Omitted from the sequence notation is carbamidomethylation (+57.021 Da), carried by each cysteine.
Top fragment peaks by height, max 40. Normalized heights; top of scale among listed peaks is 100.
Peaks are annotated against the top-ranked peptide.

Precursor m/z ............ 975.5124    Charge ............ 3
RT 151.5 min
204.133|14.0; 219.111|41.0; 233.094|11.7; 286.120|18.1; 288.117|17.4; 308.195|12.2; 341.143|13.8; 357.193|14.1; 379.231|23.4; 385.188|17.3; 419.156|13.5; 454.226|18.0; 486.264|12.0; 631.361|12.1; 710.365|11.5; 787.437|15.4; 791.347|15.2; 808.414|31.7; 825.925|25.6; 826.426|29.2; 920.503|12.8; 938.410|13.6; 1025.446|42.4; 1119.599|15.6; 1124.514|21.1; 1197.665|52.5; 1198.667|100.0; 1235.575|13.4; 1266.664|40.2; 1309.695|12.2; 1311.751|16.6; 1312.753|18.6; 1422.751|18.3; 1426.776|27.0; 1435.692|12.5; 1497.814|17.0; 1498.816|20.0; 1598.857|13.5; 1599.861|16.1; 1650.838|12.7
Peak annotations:
| m/z | ion |
|---|---|
| 1025.446 | y8 |
| 808.414 | y14(2+) |
| 1124.514 | y9 |
| 1599.861 | b14-17 |
| 791.347 | y6 |
| 938.410 | y7 |
| 1598.857 | b14-18 |
| 1309.695 | b11 |
Rank 1: EFLPILQEEPLPPLALVSFTEEEQR
Probability correct: 60%
Competing matches: another sequence or form (prob. 40%)
Measured neutral mass: 2923.515 Da

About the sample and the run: Species: Sparus aurata. The sample: material: skin mucus; treatment: hypoxia. Proteolysis was carried out with trypsin. Note that the instrument was Q Exactive.